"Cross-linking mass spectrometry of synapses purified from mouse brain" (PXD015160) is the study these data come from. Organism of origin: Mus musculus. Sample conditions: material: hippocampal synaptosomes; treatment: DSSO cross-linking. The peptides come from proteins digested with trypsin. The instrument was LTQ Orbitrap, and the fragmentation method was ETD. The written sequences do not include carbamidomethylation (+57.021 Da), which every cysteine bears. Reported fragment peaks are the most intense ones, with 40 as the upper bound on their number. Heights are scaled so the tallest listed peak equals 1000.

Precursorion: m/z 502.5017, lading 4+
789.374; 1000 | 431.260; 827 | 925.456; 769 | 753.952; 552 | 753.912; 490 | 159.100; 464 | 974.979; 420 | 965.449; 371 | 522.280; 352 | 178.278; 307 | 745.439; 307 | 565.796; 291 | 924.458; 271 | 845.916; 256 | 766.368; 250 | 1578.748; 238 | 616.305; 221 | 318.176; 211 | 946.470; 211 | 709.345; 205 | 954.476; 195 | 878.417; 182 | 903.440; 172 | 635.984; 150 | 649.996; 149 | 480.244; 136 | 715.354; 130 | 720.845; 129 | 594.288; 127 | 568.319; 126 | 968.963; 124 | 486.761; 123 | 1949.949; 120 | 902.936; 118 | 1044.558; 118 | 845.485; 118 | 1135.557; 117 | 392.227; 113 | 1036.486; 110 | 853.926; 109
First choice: VSNLHM(ox)YSAVCADVIRR 99%
Modified residues: oxidation on M6
Share of listed intensity explained: 57%
Protein match: Translation initiation factor eIF2B subunit epsilon (Eif2b5, Q8CHW4)
Species: Mus musculus
Measured neutral mass: 2005.978 Da
Stretches of unproven order: V1-S2, C11-R16
Ion assignments: 159.10 z1, 318.18 c3, 431.26 c4, 486.76 z8++, 522.28 z9++, 565.80 z10++, 568.32 c5, 715.35 c6, 720.85 z12++, 789.37 z13++, 845.92 z14++, 878.42 c7, 902.94 z15++, 903.44 z15++ isotope, 925.46 c16++, 965.45 c8, 1036.49 c9, 1044.56 z9+H, 1135.56 c10, 1578.75 z13+H